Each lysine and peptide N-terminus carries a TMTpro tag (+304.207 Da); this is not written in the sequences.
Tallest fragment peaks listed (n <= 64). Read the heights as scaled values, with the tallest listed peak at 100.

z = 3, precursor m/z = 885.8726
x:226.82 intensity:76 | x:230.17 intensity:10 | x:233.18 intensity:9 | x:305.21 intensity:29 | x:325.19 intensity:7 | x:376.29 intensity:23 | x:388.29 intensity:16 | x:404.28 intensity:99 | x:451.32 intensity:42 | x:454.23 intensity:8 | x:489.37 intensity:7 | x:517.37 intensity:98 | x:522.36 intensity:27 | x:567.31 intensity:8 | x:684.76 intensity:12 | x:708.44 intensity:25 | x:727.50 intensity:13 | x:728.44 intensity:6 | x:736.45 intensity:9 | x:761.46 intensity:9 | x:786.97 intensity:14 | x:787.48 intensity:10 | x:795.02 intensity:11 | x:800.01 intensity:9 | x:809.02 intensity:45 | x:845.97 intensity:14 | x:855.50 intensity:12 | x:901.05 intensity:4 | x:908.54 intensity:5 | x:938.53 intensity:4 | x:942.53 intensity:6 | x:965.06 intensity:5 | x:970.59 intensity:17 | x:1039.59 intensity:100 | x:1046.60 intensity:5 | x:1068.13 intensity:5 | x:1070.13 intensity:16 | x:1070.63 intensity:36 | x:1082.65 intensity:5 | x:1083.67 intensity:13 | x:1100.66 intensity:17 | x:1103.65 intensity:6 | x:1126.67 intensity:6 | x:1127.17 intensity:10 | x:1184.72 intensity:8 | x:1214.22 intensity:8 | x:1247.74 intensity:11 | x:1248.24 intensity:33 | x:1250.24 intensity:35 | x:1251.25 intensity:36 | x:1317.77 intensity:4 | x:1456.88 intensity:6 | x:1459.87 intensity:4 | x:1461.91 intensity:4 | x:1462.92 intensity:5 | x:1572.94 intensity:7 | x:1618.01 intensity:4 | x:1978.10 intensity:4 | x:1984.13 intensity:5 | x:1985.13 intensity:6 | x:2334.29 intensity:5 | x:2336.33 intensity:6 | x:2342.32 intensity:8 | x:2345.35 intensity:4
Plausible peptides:
1. VLPLNEITKPSFWAK - confident
Formula: C108[13C]21H206N22[15N]6O30 | Calculated monoisotopic mass: 2654.5981 Da | Error: -0.8 ppm | Cleavages seen: 12 of 14 | From protein: 1,4-dihydroxy-2-naphthoate octaprenyltransferase (menA, Q6MQB8) | Protein positions: 47-61 | Precursor neutral mass: 2654.596 Da | Stretches of unproven order: P3-L4, N5-E6
Peak identities: 305.21: whole tag, 325.19: internal PLN, 376.29: a1, 404.28: b1, 451.32: y1, 454.23: internal PLNE, 489.37: a2, 517.37: b2, 522.36: y2, 567.31: internal PLNEI, 708.44: y3, 727.50: b4, 736.45: y7++, 786.97: y8++, 800.01: b9-H2O++, 809.02: b9++, 855.50: y4, 901.05: b11++, 942.53: y5, 965.06: y11++, 970.59: b6, 1039.59: y6, 1070.13: y13++, 1070.63: y13++ isotope, 1083.67: b7, 1126.67: y14++, 1127.17: y14++ isotope, 1184.72: b8, 1572.94: y8

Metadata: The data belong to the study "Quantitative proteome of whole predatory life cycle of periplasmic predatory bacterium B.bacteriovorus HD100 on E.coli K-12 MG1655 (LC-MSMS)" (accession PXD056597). Sampled organism(s): Bdellovibrio bacteriovorus HD100. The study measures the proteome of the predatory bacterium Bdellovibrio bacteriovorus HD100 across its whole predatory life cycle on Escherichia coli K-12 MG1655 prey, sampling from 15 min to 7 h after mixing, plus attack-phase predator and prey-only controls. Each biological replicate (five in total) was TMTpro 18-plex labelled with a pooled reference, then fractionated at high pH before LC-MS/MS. The peptides come from proteins digested with trypsin. Note that the instrument was Orbitrap Fusion Lumos.